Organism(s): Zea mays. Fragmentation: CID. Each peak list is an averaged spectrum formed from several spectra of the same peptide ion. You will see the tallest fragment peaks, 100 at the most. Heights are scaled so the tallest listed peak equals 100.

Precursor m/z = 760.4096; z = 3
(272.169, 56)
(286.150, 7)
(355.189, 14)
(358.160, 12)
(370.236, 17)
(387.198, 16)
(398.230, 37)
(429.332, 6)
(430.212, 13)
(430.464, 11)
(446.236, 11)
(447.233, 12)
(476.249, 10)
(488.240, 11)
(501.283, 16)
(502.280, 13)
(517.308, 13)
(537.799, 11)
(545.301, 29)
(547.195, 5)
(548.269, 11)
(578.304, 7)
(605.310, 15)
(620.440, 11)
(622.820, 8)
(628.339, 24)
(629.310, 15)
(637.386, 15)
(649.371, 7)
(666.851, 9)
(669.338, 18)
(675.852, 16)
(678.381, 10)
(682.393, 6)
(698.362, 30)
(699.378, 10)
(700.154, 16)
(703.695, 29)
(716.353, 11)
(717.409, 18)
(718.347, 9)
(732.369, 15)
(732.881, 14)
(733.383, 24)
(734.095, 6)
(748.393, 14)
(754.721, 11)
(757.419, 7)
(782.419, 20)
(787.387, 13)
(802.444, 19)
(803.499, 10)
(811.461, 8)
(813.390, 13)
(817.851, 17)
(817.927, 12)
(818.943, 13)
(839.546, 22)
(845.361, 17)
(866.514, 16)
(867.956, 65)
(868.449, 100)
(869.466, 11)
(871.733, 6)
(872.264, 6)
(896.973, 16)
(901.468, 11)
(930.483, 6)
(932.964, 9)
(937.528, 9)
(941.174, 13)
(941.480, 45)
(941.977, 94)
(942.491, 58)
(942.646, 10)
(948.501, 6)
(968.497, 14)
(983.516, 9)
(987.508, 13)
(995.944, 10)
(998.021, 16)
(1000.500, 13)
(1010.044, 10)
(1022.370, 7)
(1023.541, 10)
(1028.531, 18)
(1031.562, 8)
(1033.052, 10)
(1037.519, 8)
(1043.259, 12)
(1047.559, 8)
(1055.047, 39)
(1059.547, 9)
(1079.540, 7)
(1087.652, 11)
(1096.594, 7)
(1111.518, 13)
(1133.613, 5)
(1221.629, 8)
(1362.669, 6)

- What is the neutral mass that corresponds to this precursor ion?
  Result 2278.207 Da; calc: (m/z − 1.00728) × 3.

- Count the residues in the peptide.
  The peptide has 21 residues.

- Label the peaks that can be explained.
    272.169 y2 +PR
  387.198 y3 +D
  488.240 y4 +T
  716.353 y6 +LD
  787.387 y7 +A
  1037.519 y9 +HI
  1221.629 y11 +AL
  732.369 y13++ +NQ
  867.956 y16++ +TAV
  941.480 y17++ +F
  998.021 y18++ +L
  1055.047 y19++ +N
  703.695 y19+++
  398.230 b4
  545.301 b5 +F
  717.409 b7 +TA
  930.483 b9 +VN
  782.419 b15++
  698.362 y6-H2O
  1133.613 y10-NH3
  666.851 y12-NH3++
  932.964 y17-NH3++
  628.339 b6-H2O
  629.310 b6-NH3
  699.378 b7-H2O
  1362.669 b13-NH3
  370.236 a4
  517.308 a5
  754.721 prec-NH3+++
  476.249 int NLFT
  732.881 y13++ M+1
  733.383 y13++ M+2
  868.449 y16++ M+1
  941.977 y17++ M+1
  942.491 y17++ M+2

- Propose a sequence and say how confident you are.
  AVNLFTAVNQALHIALDTDPR
P(correct): 99%
Also possible: nothing close